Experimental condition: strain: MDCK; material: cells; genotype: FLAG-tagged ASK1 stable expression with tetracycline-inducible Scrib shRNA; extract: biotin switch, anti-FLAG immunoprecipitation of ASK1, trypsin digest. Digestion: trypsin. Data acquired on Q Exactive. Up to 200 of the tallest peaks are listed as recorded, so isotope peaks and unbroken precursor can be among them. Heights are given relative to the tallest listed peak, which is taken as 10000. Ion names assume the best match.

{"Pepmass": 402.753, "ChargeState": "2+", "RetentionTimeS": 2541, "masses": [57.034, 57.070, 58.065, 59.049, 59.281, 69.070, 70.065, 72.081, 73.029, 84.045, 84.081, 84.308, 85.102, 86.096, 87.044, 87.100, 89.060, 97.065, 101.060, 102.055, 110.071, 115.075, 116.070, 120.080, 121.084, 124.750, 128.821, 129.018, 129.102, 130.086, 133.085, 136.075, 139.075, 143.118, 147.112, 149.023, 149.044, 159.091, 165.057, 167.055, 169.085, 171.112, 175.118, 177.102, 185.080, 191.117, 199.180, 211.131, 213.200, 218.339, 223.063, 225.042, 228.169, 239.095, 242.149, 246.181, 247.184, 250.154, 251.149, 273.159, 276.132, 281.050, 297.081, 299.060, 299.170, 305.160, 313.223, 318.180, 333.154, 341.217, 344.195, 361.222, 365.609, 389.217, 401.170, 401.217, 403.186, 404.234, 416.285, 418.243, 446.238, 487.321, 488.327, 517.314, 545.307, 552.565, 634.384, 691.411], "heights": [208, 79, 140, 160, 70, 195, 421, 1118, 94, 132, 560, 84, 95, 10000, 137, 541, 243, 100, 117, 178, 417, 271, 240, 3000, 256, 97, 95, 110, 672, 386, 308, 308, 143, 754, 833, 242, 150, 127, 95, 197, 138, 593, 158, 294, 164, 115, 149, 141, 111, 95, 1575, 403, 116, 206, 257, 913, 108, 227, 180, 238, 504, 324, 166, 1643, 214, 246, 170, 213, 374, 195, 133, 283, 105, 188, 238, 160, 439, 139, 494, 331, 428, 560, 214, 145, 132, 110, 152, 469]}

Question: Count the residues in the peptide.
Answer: Residues: 8.

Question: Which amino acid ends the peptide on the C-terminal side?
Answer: K, lysine.

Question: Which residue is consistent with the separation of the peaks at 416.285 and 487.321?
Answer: Measured gap 71.036 versus residue mass 71.037: a match to alanine (A).

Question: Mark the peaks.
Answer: 72.081 immonium V | 84.081 immonium K-NH3 | 86.096 immonium L/I | 87.100 immonium L/I 13C | 120.080 immonium F | 121.084 immonium F 13C | 129.102 y1-H2O | 130.086 y1-NH3 | 143.118 a2 | 147.112 y1 | 171.112 b2 | 228.169 y2-H2O | 242.149 int(AGL) | 246.181 y2 | 247.184 y2 13C | 276.132 int(GFA) | 318.180 b3 | 333.154 int(GFAG) | 341.217 int(AGLV) | 361.222 a4 | 389.217 b4 | 416.285 y4 | 418.243 a5 | 446.238 b5 | 487.321 y5 | 488.327 y5 13C | 634.384 y6 | 691.411 y7

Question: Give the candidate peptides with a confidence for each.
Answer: LGFAGLVK (99%)

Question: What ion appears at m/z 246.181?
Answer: Ion: y2. m/z: 246.181. Corresponds to the last 2 residues (VK), charge 1+.

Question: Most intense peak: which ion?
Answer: Ion: immonium L/I. m/z: 86.096. Corresponds to the immonium ion of leucine or isoleucine.

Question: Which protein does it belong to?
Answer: T-complex protein 1 subunit epsilon (CCT5, A0A8C0TIJ9), residues 353 to 360.

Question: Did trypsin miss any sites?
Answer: Missed cleavages: none.